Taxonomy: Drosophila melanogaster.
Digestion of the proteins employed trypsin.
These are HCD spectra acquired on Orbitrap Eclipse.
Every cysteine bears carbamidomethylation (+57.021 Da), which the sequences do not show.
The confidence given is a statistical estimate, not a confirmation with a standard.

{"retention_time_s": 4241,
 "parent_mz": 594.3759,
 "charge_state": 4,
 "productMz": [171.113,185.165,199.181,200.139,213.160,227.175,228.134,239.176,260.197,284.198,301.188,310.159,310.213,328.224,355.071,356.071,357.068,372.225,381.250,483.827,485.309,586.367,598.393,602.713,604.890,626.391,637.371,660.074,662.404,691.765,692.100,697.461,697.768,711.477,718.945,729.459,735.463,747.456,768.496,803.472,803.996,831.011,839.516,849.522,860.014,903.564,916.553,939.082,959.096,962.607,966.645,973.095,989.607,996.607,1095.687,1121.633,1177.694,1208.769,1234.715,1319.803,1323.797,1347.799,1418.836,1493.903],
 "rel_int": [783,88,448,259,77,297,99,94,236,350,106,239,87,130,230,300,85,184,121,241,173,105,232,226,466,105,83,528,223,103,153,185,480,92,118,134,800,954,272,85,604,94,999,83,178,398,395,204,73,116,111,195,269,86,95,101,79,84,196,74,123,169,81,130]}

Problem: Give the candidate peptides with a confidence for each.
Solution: AVLLTAKAIGLDLELRPINLLK 0.99

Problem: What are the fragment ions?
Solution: 171.113 = b2; 185.165 = internal VL-CO; 199.181 = internal LL-CO; 200.139 = internal AK; 213.160 = internal VL; 227.175 = internal LL; 228.134 = internal IN; 260.197 = y2; 284.198 = b3; 301.188 = internal TAK; 310.213 = internal LLT-H2O; 328.224 = internal LLT; 372.225 = internal TAKA; 483.827 = y8++; 602.713 = y16+++; 604.890 = y10++; 626.391 = y17+++; 660.074 = y18+++; 662.404 = y11++; 697.461 = b7; 697.768 = y19+++; 718.945 = y12++; 735.463 = y20+++; 747.456 = y13++; 768.496 = b8; 803.996 = y14++; 831.011 = b16-NH3++; 839.516 = b16++; 903.564 = y16++; 939.082 = y17++; 966.645 = y8; 989.607 = y18++; 1095.687 = y9; 1208.769 = y10; 1323.797 = y11; 1493.903 = y13

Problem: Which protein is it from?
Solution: MIP15314p (CG16936-RA, D2NUG2), residues 34 to 55 (shared; other genes: 1).

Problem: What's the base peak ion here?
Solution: m/z 839.516 corresponds to b16++, i.e. the first 16 residues (AVLLTAKAIGLDLELR), charge 2+.

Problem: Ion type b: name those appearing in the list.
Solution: b2, b3, b7, b8 and b16.

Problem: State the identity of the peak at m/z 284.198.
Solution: Ion b3 is the peak at m/z 284.198: the first 3 residues (AVL), charge 1+.